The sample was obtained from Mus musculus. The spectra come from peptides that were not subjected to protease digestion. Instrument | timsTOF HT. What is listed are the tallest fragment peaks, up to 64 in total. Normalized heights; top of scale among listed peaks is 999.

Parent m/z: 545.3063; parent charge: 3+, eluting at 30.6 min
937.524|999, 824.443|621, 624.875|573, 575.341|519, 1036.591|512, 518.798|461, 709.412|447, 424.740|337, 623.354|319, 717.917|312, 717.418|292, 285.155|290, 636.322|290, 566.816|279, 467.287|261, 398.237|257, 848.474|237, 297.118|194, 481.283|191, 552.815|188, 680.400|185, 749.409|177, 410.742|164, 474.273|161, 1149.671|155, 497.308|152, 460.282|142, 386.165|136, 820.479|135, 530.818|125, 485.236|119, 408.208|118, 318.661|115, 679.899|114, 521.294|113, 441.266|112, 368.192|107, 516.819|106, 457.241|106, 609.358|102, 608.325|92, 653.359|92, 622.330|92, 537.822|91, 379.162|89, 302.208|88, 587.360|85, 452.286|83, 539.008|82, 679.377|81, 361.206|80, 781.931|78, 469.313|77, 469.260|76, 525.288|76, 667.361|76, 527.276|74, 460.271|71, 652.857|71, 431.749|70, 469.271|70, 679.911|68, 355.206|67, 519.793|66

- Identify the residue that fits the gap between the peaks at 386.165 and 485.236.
  The match is valine (V): gap 99.071, residue mass 99.068.

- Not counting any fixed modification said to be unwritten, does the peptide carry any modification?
  No modifications to list.

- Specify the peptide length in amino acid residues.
  The peptide is 16 residues long.

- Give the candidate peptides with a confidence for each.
  * AEGQVLVLDGRGHLLG (99%)

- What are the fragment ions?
  285.155: int(GQV), 302.208: y3, 355.206: y7(2+), 386.165: b4, 398.237: int(GQVL), 408.208: int(GRGH), 457.241: a5, 469.260: y9(2+), 485.236: b5, 518.798: y10(2+), 575.341: y11(2+), 624.875: y12(2+), 679.377: b7-18, 679.899: y13-18(2+), 680.400: y13-17(2+), 709.412: y7, 717.418: y14(2+), 717.917: y14(2+) M+1, 781.931: y15(2+), 824.443: y8, 937.524: y9, 1036.591: y10, 1149.671: y11

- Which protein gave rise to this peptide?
  Large ribosomal subunit protein uL13 (Rpl13a, P19253), residues 2 to 17.